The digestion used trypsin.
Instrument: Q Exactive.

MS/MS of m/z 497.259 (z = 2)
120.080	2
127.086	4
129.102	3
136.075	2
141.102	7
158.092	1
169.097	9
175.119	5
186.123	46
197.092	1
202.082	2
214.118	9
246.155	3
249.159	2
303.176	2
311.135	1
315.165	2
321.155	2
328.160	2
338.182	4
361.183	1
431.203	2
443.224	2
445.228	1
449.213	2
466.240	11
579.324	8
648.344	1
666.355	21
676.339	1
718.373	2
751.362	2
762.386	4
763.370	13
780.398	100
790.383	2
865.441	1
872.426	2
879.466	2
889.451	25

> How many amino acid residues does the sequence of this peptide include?
Residue count: 8.

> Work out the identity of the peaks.
136.075: imm. Y | 158.092: y1-NH3 | 175.119: y1 | 186.123: a2 | 197.092: b2-NH3 | 202.082: int NS | 214.118: b2 | 311.135: b3-NH3 | 315.165: int NSI | 321.155: y2-NH3 | 328.160: b3 | 338.182: y2 | 443.224: int NSIQ | 449.213: y3-NH3 | 466.240: y3 | 579.324: y4 | 648.344: y5-H2O | 666.355: y5 | 762.386: y6-H2O | 763.370: y6-NH3 | 780.398: y6 | 879.466: y7

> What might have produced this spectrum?
1. NVNSIQYR [0.99]

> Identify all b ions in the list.
b2 and b3.

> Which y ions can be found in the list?
y1, y2, y3, y4, y5, y6 and y7.

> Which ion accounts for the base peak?
At m/z 780.398 the ion is y6, which denotes the last 6 residues (NSIQYR), charge 1+.